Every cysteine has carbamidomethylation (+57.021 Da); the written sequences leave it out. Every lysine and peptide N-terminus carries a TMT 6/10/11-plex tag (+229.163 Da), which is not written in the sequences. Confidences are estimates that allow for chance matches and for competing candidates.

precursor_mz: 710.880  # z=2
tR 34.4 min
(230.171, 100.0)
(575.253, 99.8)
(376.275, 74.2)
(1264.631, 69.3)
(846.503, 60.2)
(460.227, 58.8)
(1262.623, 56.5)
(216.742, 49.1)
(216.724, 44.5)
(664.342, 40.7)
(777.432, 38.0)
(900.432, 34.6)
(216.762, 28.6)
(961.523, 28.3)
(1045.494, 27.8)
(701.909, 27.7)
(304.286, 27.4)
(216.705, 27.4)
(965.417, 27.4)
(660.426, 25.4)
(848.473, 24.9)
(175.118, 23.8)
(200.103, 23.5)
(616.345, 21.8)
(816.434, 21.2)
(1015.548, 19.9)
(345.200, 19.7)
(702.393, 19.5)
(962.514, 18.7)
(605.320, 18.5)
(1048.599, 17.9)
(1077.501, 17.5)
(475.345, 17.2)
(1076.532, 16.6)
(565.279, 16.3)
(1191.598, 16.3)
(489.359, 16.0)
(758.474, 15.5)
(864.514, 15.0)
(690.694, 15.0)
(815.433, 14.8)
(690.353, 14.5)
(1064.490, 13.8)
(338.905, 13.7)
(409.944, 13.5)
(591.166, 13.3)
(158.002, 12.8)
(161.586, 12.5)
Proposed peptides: {"DDDWGNIK": "99%"}
PTMs: only the fixed ones
Formula: C57[13C]8H99N13[15N]2O20
Bonds covered: 6 of 7
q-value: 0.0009
Protein's organism: Rattus norvegicus
Order not shown by the fragments: G5-N6
Matched peaks:
376.275  y1
489.359  y2
660.426  y4
846.503  y5
961.523  y6
345.200  b1
460.227  b2
575.253  b3
1045.494  b7
230.171  cleaved tag

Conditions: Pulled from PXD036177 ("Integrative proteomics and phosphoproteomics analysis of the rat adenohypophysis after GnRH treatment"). The sample is from Rattus norvegicus. The sample: material: adenohypophysis; multiplexed conditions: negative control and GnRH (gonadorelin) treated. Enzymatic digestion was performed using trypsin. Spectra were recorded on Q Exactive HF using HCD fragmentation.